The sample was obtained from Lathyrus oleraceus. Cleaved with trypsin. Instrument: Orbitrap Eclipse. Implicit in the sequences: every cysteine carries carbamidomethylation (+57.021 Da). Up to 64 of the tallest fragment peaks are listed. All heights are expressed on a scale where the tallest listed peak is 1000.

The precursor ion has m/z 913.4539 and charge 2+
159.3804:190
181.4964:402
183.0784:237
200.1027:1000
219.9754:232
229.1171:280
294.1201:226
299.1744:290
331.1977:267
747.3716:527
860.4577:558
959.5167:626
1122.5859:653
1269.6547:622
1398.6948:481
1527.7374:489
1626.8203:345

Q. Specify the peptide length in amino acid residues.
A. Number of residues: 15.

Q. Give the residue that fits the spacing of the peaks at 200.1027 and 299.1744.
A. They sit 99.0717 apart, and that matches valine (V) (residue mass 99.0684).

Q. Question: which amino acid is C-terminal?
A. Lysine, i.e. K.

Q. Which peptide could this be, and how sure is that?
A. AQVEEFYVITWESPK
ID confidence: high

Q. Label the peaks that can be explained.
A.
b2 200.1027
y9 1122.5859
y8 959.5167
y10 1269.6547
y7 860.4577
y6 747.3716
y12 1527.7374
y11 1398.6948
y13 1626.8203
b3 299.1744
int. VE 229.1171
y3 331.1977
b2-NH3 183.0784

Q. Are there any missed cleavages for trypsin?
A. No site was missed.